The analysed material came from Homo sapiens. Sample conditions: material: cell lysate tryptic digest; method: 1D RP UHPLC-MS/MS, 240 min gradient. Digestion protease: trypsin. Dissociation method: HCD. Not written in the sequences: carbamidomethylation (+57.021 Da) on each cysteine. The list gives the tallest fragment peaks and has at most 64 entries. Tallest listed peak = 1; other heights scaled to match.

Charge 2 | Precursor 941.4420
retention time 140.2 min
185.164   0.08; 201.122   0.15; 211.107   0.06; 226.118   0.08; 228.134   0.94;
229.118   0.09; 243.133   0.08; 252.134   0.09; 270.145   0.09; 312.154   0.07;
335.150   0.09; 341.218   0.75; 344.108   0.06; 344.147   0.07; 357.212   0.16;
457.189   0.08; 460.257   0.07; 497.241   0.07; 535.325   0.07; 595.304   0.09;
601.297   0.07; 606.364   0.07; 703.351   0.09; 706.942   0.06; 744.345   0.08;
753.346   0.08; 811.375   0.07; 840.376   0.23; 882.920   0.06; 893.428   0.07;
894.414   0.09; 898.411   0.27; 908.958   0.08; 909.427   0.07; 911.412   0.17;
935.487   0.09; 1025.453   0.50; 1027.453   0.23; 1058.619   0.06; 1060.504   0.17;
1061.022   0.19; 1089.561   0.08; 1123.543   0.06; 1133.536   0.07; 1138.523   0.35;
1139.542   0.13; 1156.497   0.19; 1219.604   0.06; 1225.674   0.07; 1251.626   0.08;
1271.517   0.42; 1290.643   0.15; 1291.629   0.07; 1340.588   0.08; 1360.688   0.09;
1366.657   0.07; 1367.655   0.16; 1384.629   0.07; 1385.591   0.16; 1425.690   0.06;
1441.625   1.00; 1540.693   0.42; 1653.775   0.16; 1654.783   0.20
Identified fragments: 201.122 = LD-CO internal, 211.107 = b2-NH3, 228.134 = b2, 229.118 = LD internal, 335.150 = y2, 341.218 = b3, 595.304 = y4, 811.375 = y6, 882.920 = y15-NH3(2+), 898.411 = y7, 1027.453 = y8, 1156.497 = y9, 1271.517 = y10, 1441.625 = y12, 1540.693 = y13, 1653.775 = y14, 1654.783 = y14 M+1
Rank 1: VQLVGLDEESSEFICR as its M+1 isotope (prob. 90%)
Modified residues: only the fixed ones | Calculated mass: 1879.8986 Da | Matched intensity: 51% | Backbone bonds with an ion: 10 of 15 | From protein: DDB1- and CUL4-associated factor 7 (DCAF7, P61962) | Organism: Homo sapiens | Observed mass: 1880.869 Da (M+1 peak) | Residues the ladder does not order: V1-Q2, G5-L6, S11-E12, F13-I14, C15-R16